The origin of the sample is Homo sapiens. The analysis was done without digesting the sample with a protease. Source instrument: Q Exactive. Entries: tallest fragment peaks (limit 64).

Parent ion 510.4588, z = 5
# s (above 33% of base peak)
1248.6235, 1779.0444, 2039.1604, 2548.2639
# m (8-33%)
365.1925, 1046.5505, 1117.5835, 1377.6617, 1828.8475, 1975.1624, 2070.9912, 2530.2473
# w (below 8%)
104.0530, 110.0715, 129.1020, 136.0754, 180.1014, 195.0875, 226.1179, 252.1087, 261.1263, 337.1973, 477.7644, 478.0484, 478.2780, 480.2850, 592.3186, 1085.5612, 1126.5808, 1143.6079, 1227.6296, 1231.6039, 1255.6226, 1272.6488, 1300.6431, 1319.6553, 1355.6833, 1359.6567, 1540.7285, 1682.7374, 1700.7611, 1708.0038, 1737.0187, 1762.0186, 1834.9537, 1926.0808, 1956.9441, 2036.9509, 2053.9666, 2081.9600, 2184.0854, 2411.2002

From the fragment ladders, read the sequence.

For the precursor at m/z 510.4588 in charge state 5+, the neutral mass is 2547.258 Da.

y series (read from the C-terminus; start 19.018, water plus a proton):
y 1046.5505: +1027.5327 = a gap, not read here
y 1117.5835: +71.0330 = A
y 1248.6235: +131.0400 = M
y 1377.6617: +129.0382 = E
y 1540.7285: +163.0668 = Y
y 1700.7611: +160.0326 = C(+57.02)
y 1828.8475: +128.0864 = K
y 1956.9441: +128.0966 = K
y 2070.9912: +114.0471 = N
y 2184.0854: +113.0942 = L/I
y 2411.2002: +227.1148 = a gap that could be L/I + N, or Q + V
The last y ion falls 137.06 short of MH+, which corresponds to H

b ions, from the N-terminus, starting at a proton (1.007):
b2 195.0875: +194.0802 = a gap that could be G + H
b3 252.1087: +57.0212 = G
b4 365.1925: +113.0838 = L/I
b5 478.2780: +113.0855 = L/I
b6 592.3186: +114.0406 = N
b 1300.6431: +708.3245 = a gap, not read here

Across the two ladders, b 195.0875 to the complement of y 2411.2002: 57.02 = G

Result: HGGLLNKKC(cam)YEMA<gap 1027.5327>, incomplete where a mass is shown. Leu and Ile weigh the same, so both are written L.

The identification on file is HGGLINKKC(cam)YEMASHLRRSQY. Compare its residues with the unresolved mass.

- SHLRRSQY: calculated 1027.531, observed 1027.5327
Total: 2547.259 Da calculated, 2547.258 Da from the precursor.

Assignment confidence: 99%
Annotation: [(104.0530, "imm. M"), (110.0715, "imm. H"), (136.0754, "imm. Y"), (195.0875, "b2"), (252.1087, "b3"), (337.1973, "a4"), (365.1925, "b4"), (478.2780, "b5"), (592.3186, "b6"), (1046.5505, "y8"), (1117.5835, "y9"), (1231.6039, "y10-17"), (1248.6235, "y10"), (1272.6488, "a11"), (1300.6431, "b11"), (1359.6567, "y11-18"), (1377.6617, "y11"), (1540.7285, "y12"), (1682.7374, "y13-18"), (1700.7611, "y13"), (1828.8475, "y14"), (1956.9441, "y15"), (2053.9666, "y16-17"), (2070.9912, "y16"), (2184.0854, "y17"), (2411.2002, "y20"), (2548.2639, "precursor")]